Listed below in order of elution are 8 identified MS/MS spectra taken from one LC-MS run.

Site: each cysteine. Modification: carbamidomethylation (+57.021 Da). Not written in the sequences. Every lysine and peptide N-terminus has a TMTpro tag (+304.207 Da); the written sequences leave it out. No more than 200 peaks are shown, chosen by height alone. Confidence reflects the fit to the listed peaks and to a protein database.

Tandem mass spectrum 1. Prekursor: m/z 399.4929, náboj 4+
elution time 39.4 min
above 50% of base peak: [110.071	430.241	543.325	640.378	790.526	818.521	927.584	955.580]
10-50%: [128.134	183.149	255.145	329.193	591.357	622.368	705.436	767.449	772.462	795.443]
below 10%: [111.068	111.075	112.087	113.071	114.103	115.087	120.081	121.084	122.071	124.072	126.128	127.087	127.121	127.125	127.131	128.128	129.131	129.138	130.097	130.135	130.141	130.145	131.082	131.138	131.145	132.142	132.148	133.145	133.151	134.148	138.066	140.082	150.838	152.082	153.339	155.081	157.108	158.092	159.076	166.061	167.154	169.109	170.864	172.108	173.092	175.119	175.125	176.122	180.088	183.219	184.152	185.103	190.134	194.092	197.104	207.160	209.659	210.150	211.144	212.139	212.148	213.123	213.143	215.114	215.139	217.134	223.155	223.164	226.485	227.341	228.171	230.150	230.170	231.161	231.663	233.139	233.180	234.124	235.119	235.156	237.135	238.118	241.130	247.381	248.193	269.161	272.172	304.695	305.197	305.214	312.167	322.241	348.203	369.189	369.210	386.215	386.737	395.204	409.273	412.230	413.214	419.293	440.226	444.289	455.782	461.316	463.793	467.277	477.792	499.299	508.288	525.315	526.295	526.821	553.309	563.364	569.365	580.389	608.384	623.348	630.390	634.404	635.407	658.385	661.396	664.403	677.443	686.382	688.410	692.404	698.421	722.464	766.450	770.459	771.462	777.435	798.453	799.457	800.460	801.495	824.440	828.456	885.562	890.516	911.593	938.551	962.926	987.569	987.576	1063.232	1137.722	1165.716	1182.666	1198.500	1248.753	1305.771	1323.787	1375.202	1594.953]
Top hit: RFPLHPLTGPR
Confidence: almost certain, 99%
Cleavages seen: 10 of 10 | Order not shown by the fragments: none
Peak labels:
mz,ion
110.071,imm H
111.075,imm H 13C
112.087,imm R-NH3
120.081,imm F
121.084,imm F 13C
126.128,tag reporter
127.087,int. GP-CO
127.121,tag reporter
127.125,tag reporter
127.131,tag reporter
128.128,tag reporter
128.134,tag reporter
129.131,tag reporter
129.138,tag reporter
130.135,tag reporter
130.141,tag reporter
130.145,tag reporter
131.082,int. TG-CO
131.138,tag reporter
131.145,tag reporter
132.142,tag reporter
132.148,tag reporter
133.145,tag reporter
133.151,tag reporter
134.148,tag reporter
155.081,int. GP
157.108,y1-H2O
158.092,y1-NH3
159.076,int. TG
175.119,y1
176.122,y1 13C
183.149,int. PL-CO
184.152,int. PL-CO 13C
211.144,int. PL
212.148,int. PL 13C
215.139,int. LT
231.161,b1^2
231.663,b1^2 13C
235.119,int. HP
255.145,y2-NH3
272.172,y2
304.695,b2^2
305.197,b2^2 13C
305.214,whole tag
312.167,y3-NH3
329.193,y3
348.203,int. PLH
412.230,y4-H2O
413.214,y4-NH3
430.241,y4
461.316,b1
525.315,y5-H2O
526.295,y5-NH3
526.821,b6^2
543.325,y5
580.389,a2
591.357,b2-NH3
608.384,b2
622.368,y6-H2O
623.348,y6-NH3
640.378,y6
677.443,a3
688.410,b3-NH3
705.436,b3
777.435,y7
790.526,a4
801.495,b4-NH3
818.521,b4
890.516,y8
927.584,a5
938.551,b5-NH3
955.580,b5
987.576,y9
1137.722,a7
1165.716,b7
1248.753,b8-H2O
1305.771,b9-H2O
1323.787,b9
1594.953,precursor

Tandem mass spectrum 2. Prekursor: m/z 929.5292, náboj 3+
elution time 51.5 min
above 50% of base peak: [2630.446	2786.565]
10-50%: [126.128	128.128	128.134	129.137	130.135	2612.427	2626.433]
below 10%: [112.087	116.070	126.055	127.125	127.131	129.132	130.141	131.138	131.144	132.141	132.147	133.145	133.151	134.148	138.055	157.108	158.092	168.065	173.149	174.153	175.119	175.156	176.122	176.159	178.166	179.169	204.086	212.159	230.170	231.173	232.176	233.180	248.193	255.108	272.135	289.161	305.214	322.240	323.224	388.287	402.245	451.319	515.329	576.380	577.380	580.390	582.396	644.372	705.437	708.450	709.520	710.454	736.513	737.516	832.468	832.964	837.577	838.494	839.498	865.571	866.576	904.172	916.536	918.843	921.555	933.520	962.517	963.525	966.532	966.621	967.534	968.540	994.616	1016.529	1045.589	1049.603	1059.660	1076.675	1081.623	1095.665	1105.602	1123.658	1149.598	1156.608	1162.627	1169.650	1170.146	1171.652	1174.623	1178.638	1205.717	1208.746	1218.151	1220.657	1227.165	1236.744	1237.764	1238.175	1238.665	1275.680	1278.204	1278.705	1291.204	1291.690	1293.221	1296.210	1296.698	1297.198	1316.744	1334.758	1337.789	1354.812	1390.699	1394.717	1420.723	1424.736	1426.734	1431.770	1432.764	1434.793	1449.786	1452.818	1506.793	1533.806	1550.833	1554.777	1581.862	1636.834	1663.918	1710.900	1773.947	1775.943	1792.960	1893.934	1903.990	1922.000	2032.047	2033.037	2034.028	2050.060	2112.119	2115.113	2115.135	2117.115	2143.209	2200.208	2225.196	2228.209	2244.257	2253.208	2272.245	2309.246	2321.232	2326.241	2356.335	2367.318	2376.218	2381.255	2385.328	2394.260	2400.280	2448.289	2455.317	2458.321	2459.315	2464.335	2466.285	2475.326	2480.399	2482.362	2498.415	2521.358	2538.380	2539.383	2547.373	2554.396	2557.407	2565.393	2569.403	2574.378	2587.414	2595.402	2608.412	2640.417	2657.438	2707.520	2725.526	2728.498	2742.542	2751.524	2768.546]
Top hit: KQEELTDEEKEIINR
Confidence: almost certain, 99%
Cleavages seen: 14 of 14 | Order not shown by the fragments: none
Peak labels:
mz,ion
112.087,imm R-NH3
126.128,tag reporter
127.125,tag reporter
127.131,tag reporter
128.128,tag reporter
128.134,tag reporter
129.132,tag reporter
129.137,tag reporter
130.135,tag reporter
130.141,tag reporter
131.138,tag reporter
131.144,tag reporter
132.141,tag reporter
132.147,tag reporter
133.145,tag reporter
133.151,tag reporter
134.148,tag reporter
157.108,y1-H2O
158.092,y1-NH3
175.119,y1
176.122,y1 13C
272.135,y2-NH3
289.161,y2
305.214,whole tag
402.245,y3
515.329,y4
644.372,y5
709.520,a1
737.516,b1
832.468,y11^2
832.964,y11^2 13C
837.577,a2
865.571,b2
866.576,b2 13C
966.621,a3
994.616,b3
1016.529,y14-H2O^2
1076.675,y6
1095.665,a4
1123.658,b4
1205.717,y7
1208.746,a5
1236.744,b5
1316.744,y8-H2O
1334.758,y8
1337.789,b6
1431.770,y9-H2O
1432.764,y9-H2O 13C
1449.786,y9
1452.818,b7
1533.806,y10-NH3
1550.833,y10
1581.862,b8
1663.918,y11
1710.900,b9
1775.943,y12-NH3
1792.960,y12
1903.990,y13-H2O
1922.000,y13
2032.047,y14-H2O
2033.037,y14-NH3
2034.028,y14-NH3 13C
2050.060,y14
2143.209,b10
2244.257,a11
2272.245,b11
2367.318,b12-H2O
2385.328,b12
2480.399,b13-H2O
2498.415,b13
2786.565,precursor

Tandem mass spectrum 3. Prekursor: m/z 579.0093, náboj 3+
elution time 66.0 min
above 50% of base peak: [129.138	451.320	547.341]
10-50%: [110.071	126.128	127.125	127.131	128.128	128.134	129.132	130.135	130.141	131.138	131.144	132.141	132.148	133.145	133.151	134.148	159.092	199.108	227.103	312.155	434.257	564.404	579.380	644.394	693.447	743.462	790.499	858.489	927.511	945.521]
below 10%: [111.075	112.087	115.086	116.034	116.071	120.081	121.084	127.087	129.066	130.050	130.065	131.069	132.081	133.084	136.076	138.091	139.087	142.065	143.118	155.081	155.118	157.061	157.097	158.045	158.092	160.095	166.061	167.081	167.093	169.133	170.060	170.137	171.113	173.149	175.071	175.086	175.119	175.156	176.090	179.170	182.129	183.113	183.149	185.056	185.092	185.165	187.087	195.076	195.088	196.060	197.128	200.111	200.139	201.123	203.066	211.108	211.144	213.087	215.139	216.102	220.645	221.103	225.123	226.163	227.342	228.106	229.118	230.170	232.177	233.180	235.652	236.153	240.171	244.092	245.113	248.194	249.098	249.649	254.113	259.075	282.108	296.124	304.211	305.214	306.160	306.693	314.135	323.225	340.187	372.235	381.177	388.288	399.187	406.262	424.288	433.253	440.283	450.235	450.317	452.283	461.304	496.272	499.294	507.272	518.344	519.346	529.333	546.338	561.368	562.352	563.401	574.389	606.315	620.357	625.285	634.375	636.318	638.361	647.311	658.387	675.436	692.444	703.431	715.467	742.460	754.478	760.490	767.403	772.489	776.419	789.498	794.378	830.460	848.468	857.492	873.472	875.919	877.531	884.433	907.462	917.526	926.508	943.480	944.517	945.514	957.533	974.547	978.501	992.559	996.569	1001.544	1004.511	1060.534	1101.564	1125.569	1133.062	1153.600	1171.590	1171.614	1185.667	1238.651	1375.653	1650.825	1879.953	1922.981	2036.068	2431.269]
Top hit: EIPVDSPELK
Confidence: almost certain, 99%
Cleavages seen: 9 of 9 | Order not shown by the fragments: none
Peak labels:
mz,ion
126.128,tag reporter
127.125,tag reporter
127.131,tag reporter
128.128,tag reporter
128.134,tag reporter
129.132,tag reporter
129.138,tag reporter
130.135,tag reporter
130.141,tag reporter
131.138,tag reporter
131.144,tag reporter
132.141,tag reporter
132.148,tag reporter
133.145,tag reporter
133.151,tag reporter
134.148,tag reporter
157.097,int. SP-CO
167.081,int. SP-H2O
169.133,int. PV-CO
170.137,int. PV-CO 13C
175.071,int. DS-CO
183.149,int. IP-CO
185.056,int. DS-H2O
185.092,int. SP
197.128,int. PV
199.108,int. PE-CO
200.111,int. PE-CO 13C
203.066,int. DS
211.144,int. IP
226.163,y1^2
227.103,int. PE
228.106,int. PE 13C
296.124,int. SPE-H2O
305.214,whole tag
312.155,int. PVD
314.135,int. SPE
340.187,int. PEL
399.187,int. PVDS
406.262,a1
434.257,b1
451.320,y1
519.346,a2
529.333,b2-H2O
547.341,b2
564.404,y2
625.285,int. PVDSPE
644.394,b3
675.436,y3-H2O
693.447,y3
715.467,a4
743.462,b4
772.489,y4-H2O
790.499,y4
858.489,b5
877.531,y5
917.526,a6
927.511,b6-H2O
945.521,b6
974.547,y6-H2O
992.559,y6
1153.600,b8-H2O
1171.614,b8

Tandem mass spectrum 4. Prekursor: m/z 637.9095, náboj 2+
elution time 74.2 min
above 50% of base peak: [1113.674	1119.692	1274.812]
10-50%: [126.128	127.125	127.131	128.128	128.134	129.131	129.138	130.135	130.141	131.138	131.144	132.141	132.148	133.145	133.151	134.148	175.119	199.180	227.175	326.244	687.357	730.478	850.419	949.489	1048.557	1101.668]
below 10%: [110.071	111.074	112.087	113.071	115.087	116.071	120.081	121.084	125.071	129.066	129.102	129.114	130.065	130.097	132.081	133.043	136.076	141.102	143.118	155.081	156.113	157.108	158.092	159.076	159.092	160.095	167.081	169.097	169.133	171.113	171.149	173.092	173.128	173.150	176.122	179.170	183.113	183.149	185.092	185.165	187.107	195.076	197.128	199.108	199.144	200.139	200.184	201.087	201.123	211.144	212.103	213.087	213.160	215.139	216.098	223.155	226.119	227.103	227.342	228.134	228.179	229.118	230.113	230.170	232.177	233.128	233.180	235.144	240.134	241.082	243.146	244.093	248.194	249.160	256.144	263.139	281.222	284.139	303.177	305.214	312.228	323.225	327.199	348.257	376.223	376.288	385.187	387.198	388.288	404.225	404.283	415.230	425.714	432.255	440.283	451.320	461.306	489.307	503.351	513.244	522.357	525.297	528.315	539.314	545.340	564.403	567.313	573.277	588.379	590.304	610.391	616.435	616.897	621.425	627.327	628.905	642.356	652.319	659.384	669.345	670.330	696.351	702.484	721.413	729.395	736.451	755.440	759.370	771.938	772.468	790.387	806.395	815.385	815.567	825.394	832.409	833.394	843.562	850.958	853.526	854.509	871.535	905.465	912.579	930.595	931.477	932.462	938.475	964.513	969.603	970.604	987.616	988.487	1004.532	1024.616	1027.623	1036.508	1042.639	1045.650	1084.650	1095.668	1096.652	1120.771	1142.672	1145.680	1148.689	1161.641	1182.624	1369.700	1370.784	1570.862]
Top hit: VVINISGLR
Confidence: highly likely, 90%
Cleavages seen: 8 of 8 | Order not shown by the fragments: none
Peak labels:
mz,ion
112.087,imm R-NH3
126.128,tag reporter
127.125,tag reporter
127.131,tag reporter
128.128,tag reporter
128.134,tag reporter
129.114,imm R
129.131,tag reporter
129.138,tag reporter
130.135,tag reporter
130.141,tag reporter
131.138,tag reporter
131.144,tag reporter
132.141,tag reporter
132.148,tag reporter
133.145,tag reporter
133.151,tag reporter
134.148,tag reporter
157.108,y1-H2O
158.092,y1-NH3
175.119,y1
176.122,y1 13C
305.214,whole tag
376.288,a1
404.283,b1
415.230,y4-NH3
432.255,y4
503.351,b2
528.315,y5-NH3
545.340,y5
616.435,b3
628.905,precursor-H2O^2
642.356,y6-NH3
659.384,y6
702.484,a4
730.478,b4
755.440,y7-NH3
772.468,y7
815.567,a5
843.562,b5
853.526,y8-H2O
854.509,y8-NH3
871.535,y8
912.579,b6-H2O
930.595,b6
969.603,b7-H2O
987.616,b7
1274.812,precursor

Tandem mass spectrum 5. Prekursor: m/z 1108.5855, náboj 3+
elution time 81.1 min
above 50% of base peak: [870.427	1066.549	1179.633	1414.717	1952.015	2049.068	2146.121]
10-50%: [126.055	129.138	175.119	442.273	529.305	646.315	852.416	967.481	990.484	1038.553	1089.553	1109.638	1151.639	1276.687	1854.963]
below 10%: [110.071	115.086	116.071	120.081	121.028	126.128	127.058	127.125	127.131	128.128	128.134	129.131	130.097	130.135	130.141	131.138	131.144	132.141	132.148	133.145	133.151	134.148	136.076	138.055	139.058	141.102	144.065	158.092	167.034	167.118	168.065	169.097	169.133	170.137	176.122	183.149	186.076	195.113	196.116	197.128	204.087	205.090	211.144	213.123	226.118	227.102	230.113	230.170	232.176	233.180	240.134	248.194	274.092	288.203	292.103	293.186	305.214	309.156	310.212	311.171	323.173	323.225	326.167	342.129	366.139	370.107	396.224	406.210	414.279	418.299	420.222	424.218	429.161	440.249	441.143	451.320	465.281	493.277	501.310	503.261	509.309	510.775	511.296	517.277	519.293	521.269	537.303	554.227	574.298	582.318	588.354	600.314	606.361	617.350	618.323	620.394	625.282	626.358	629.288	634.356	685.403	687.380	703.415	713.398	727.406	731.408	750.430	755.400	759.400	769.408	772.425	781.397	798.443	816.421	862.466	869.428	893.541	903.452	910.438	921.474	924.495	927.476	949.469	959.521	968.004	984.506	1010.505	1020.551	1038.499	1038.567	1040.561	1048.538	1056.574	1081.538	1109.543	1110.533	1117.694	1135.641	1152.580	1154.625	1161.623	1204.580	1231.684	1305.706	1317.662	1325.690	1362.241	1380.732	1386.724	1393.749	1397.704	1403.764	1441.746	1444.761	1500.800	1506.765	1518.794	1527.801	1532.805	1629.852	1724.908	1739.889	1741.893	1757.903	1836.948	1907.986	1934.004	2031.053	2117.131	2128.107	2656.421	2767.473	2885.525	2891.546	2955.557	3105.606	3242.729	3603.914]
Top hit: HSPEDPVLPPPPQTLPLDVSSGLPESGTR
Confidence: almost certain, 99%
Cleavages seen: 22 of 28 | Order not shown by the fragments: P12-T14, P24-E25, S26-T28
Peak labels:
mz,ion
110.071,imm H
126.128,tag reporter
127.125,tag reporter
127.131,tag reporter
128.128,tag reporter
128.134,tag reporter
129.131,tag reporter
129.138,tag reporter
130.135,tag reporter
130.141,tag reporter
131.138,tag reporter
131.144,tag reporter
132.141,tag reporter
132.148,tag reporter
133.145,tag reporter
133.151,tag reporter
134.148,tag reporter
158.092,y1-NH3
167.118,int. PP-CO
169.133,int. PV-CO
170.137,int. PV-CO 13C
175.119,y1
176.122,y1 13C
183.149,int. LP-CO
195.113,int. PP
196.116,int. PP 13C
197.128,int. PV
211.144,int. LP
226.118,int. PQ
227.102,int. PE
230.113,int. QT
305.214,whole tag
310.212,int. PVL
323.173,int. PPQ
342.129,int. PED
414.279,a1
420.222,y4
424.218,int. PPQT
429.161,int. SPED
440.249,int. PQTL
442.273,b1
501.310,a2
511.296,b2-H2O
517.277,int. PPPPQ
521.269,int. PPPQT
529.305,b2
537.303,int. PPQTL
618.323,int. PPPPQT
626.358,b3
629.288,y6-NH3
634.356,int. PPPQTL
646.315,y6
727.406,a4
755.400,b4
759.400,y7
816.421,y8
852.416,b5-H2O
870.427,b5
903.452,y9
927.476,y18^2
949.469,b6-H2O
967.481,b6
990.484,y10
1038.553,a7
1048.538,b7-H2O
1066.549,b7
1089.553,y11
1151.639,a8
1161.623,b8-H2O
1179.633,b8
1204.580,y12
1276.687,b9
1317.662,y13
1414.717,y14
1441.746,y28^2
1527.801,y15
1739.889,y17-NH3
1836.948,y18-NH3
2031.053,y20-NH3
2128.107,y21-NH3

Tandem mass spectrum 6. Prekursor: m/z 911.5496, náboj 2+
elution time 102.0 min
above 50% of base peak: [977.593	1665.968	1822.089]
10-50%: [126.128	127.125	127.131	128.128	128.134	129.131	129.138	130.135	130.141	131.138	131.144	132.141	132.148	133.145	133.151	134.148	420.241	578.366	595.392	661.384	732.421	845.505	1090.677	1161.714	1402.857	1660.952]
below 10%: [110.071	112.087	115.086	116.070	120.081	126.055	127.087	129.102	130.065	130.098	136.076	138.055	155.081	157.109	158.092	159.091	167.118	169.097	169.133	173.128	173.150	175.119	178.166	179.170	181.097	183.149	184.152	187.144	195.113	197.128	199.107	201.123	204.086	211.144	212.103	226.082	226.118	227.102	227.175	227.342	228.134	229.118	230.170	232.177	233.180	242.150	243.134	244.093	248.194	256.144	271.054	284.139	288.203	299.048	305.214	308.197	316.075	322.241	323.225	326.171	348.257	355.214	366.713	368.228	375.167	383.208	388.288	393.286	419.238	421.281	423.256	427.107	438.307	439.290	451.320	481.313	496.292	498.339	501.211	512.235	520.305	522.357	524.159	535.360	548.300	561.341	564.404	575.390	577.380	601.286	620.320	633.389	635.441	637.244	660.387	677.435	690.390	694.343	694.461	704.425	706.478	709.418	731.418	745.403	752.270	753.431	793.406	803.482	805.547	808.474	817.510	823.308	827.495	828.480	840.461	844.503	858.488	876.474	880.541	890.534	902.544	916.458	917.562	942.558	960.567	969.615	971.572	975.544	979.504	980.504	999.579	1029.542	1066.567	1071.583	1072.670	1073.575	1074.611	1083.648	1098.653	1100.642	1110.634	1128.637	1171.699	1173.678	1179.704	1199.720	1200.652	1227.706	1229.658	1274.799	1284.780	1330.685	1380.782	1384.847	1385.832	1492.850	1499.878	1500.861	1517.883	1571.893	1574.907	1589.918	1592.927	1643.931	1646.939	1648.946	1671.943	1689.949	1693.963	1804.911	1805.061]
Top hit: DQLALPWVPPLLR
Confidence: almost certain, 99%
Cleavages seen: 11 of 12 | Order not shown by the fragments: P10-L11
Peak labels:
mz,ion
112.087,imm R-NH3
126.128,tag reporter
127.125,tag reporter
127.131,tag reporter
128.128,tag reporter
128.134,tag reporter
129.131,tag reporter
129.138,tag reporter
130.135,tag reporter
130.141,tag reporter
131.138,tag reporter
131.144,tag reporter
132.141,tag reporter
132.148,tag reporter
133.145,tag reporter
133.151,tag reporter
134.148,tag reporter
157.109,y1-H2O
158.092,y1-NH3
159.091,imm W
167.118,int. PP-CO
169.133,int. VP-CO
175.119,y1
183.149,int. LP-CO
184.152,int. LP-CO 13C
195.113,int. PP
197.128,int. VP
211.144,int. LP
227.175,int. LL
242.150,int. QL
256.144,int. PW-CO
284.139,int. PW
288.203,y2
305.214,whole tag
308.197,int. PPL
383.208,int. PWV
420.241,b1
421.281,int. PPLL
481.313,y4-NH3
496.292,int. LPWV
498.339,y4
520.305,a2
548.300,b2
578.366,y5-NH3
595.392,y5
633.389,a3
661.384,b3
677.435,y6-NH3
694.461,y6
704.425,a4
732.421,b4
817.510,a5
827.495,b5-H2O
828.480,b5-NH3
845.505,b5
880.541,y7
902.544,precursor-H2O^2
942.558,b6
960.567,y8-NH3
977.593,y8
1090.677,y9
1100.642,a7
1110.634,b7-H2O
1128.637,b7
1161.714,y10
1227.706,b8
1274.799,y11
1385.832,y12-NH3
1402.857,y12
1822.089,precursor

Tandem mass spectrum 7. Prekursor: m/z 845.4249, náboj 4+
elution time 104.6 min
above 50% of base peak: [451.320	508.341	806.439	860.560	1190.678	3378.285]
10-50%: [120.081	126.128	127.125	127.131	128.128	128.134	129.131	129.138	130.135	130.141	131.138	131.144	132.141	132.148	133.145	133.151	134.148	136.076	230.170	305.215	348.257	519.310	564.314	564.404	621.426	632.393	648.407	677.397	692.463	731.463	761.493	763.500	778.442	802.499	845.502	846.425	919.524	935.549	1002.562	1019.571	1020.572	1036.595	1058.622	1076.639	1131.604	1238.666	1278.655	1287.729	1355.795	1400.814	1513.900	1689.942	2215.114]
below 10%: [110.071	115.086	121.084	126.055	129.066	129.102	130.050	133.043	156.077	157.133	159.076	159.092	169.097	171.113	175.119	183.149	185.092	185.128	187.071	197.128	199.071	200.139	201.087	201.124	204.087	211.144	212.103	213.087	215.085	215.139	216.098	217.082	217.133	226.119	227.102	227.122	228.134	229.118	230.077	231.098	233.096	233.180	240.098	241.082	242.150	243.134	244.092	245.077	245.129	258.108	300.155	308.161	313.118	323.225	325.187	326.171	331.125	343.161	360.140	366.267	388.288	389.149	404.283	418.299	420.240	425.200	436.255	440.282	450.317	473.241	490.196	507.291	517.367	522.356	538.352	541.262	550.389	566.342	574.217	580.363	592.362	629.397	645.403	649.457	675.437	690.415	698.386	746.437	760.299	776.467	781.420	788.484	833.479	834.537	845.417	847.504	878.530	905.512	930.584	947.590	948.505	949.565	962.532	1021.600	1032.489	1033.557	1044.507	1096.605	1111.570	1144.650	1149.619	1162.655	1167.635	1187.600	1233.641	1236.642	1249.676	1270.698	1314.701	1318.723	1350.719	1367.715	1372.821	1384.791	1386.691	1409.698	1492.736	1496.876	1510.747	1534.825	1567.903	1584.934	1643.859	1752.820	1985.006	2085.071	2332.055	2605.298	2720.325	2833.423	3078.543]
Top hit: MAGIEITEEMTMEQLEAMTGGEQLK
Confidence: almost certain, 99%
Cleavages seen: 19 of 24 | Order not shown by the fragments: T7-E8, M12-L15, G21-E22
Peak labels:
mz,ion
126.128,tag reporter
127.125,tag reporter
127.131,tag reporter
128.128,tag reporter
128.134,tag reporter
129.131,tag reporter
129.138,tag reporter
130.135,tag reporter
130.141,tag reporter
131.138,tag reporter
131.144,tag reporter
132.141,tag reporter
132.148,tag reporter
133.145,tag reporter
133.151,tag reporter
134.148,tag reporter
216.098,int. TGG
242.150,int. AGI
244.092,int. GGE
300.155,int. GIE
305.215,whole tag
360.140,int. TEE
389.149,int. MEQ
436.255,b1
451.320,y1
490.196,int. TMEQ
507.291,b2
564.314,b3
564.404,y2
675.437,y3-NH3
677.397,b4
692.463,y3
778.442,a5
806.439,b5
878.530,y5
919.524,b6
935.549,y6
1002.562,b7-H2O
1019.571,y7-NH3
1020.572,y7-NH3 13C
1036.595,y7
1131.604,b8-H2O
1149.619,b8
1167.635,y8
1238.666,y9
1278.655,b9
1367.715,y10
1409.698,b10
1492.736,b11-H2O
1510.747,b11
1752.820,b13-H2O

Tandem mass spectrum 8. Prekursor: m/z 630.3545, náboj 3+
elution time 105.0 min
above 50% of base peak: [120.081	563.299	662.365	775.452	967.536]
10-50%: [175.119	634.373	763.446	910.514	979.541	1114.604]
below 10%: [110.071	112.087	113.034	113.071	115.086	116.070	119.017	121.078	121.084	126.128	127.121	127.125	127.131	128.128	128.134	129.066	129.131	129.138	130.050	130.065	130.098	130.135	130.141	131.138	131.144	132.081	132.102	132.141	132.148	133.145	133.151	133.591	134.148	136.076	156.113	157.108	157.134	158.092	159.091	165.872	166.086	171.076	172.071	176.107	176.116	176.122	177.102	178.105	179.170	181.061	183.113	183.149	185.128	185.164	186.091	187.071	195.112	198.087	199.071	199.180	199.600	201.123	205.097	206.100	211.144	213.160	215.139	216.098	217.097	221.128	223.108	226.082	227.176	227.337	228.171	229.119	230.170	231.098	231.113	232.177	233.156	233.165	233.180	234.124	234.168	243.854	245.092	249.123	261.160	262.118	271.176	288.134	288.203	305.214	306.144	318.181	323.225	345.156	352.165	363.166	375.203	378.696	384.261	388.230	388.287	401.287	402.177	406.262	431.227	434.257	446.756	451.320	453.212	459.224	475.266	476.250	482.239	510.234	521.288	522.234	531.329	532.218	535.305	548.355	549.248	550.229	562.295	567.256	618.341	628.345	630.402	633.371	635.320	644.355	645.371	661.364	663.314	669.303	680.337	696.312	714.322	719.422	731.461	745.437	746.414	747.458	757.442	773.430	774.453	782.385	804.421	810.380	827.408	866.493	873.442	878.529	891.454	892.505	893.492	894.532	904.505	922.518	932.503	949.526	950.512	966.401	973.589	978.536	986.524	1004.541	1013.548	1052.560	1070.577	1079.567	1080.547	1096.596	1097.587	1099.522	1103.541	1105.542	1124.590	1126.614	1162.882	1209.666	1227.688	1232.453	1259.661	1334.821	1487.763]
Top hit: EEVLFGFTNFLLR
Confidence: almost certain, 99%
Cleavages seen: 11 of 12 | Order not shown by the fragments: T8-N9
Peak labels:
mz,ion
112.087,imm R-NH3
120.081,imm F
121.084,imm F 13C
126.128,tag reporter
127.121,tag reporter
127.125,tag reporter
127.131,tag reporter
128.128,tag reporter
128.134,tag reporter
129.131,tag reporter
129.138,tag reporter
130.135,tag reporter
130.141,tag reporter
131.138,tag reporter
131.144,tag reporter
132.141,tag reporter
132.148,tag reporter
133.145,tag reporter
133.151,tag reporter
134.148,tag reporter
157.108,y1-H2O
158.092,y1-NH3
175.119,y1
176.122,y1 13C
177.102,int. FG-CO
178.105,int. FG-CO 13C
185.164,int. VL-CO
198.087,int. TN-H2O
199.180,int. LL-CO
201.123,int. EV-CO
205.097,int. FG
206.100,int. FG 13C
213.160,int. VL
216.098,int. TN
221.128,int. FT-CO
227.176,int. LL
229.119,int. EV
231.113,int. FT-H2O
233.165,int. LF-CO
234.124,int. NF-CO
234.168,int. LF-CO 13C
249.123,int. FT
261.160,int. LF
262.118,int. NF
271.176,y2-NH3
288.134,int. GFT-H2O
288.203,y2
305.214,whole tag
306.144,int. GFT
318.181,int. LFG
345.156,int. FTN-H2O
352.165,int. FGF
363.166,int. FTN
375.203,int. NFL
384.261,y3-NH3
401.287,y3
406.262,a1
434.257,b1
446.756,y7-H2O^2
453.212,int. FGFT
475.266,y8-H2O^2
476.250,int. TNFL
510.234,int. FTNF
531.329,y4-NH3
535.305,a2
548.355,y4
563.299,b2
634.373,a3
644.355,b3-H2O
645.371,y5-NH3
662.365,b3
745.437,y6-H2O
746.414,y6-NH3
747.458,a4
757.442,b4-H2O
763.446,y6
775.452,b4
892.505,y7-H2O
893.492,y7-NH3
904.505,b5-H2O
910.514,y7
922.518,b5
949.526,y8-H2O
950.512,y8-NH3
967.536,y8
979.541,b6
1096.596,y9-H2O
1097.587,y9-NH3
1114.604,y9
1126.614,b7
1227.688,y10

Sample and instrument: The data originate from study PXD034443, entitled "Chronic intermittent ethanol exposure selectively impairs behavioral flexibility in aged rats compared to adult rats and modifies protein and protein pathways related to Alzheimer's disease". This one is from Rattus norvegicus. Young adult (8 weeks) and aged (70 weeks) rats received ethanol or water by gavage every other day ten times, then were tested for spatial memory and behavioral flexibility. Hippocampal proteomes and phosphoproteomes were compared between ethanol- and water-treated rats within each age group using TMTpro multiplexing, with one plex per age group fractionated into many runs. Sample details: material: hippocampus; time: young adult (8 weeks old at start); tmt mix: ethanol gavage and water gavage rats; fraction: 19. The enzyme used for digestion was trypsin. These spectra were measured on Q Exactive HF.